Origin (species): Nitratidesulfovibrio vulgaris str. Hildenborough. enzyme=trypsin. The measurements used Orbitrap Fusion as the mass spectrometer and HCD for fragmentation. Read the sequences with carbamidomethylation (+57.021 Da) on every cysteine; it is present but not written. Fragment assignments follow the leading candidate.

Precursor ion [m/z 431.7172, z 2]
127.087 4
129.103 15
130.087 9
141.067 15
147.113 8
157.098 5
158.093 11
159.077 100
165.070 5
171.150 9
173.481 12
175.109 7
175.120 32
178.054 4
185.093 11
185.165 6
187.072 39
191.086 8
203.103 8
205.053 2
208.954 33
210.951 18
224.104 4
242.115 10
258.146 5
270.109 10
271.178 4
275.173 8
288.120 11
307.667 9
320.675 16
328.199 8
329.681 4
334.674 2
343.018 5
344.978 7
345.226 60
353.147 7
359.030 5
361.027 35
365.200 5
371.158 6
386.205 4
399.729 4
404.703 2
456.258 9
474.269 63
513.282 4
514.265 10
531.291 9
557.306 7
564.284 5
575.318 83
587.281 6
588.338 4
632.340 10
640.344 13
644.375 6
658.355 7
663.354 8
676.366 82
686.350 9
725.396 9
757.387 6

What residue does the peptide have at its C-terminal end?
Residue: arginine (R).

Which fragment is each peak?
159.08 a2+, 575.32 y5+, 676.37 y6+, 474.27 y4+, 345.23 y3+, 187.07 b2+, 175.12 y1+, 185.09 int TT-H2O, 158.09 y1-NH3+, 288.12 b3+, 270.11 b3-H2O+, 456.26 y4-H2O+, 328.20 y3-NH3+, 203.10 int TT, 658.36 y6-H2O+, 175.11 int TT-CO, 557.31 y5-H2O+, 371.16 b4-H2O+, 365.20 y7-H2O++, 329.68 y6-H2O++, 271.18 y2-NH3+

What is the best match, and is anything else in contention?
DATTEGLR
Confidence: 0.99

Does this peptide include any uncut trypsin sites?
It has none.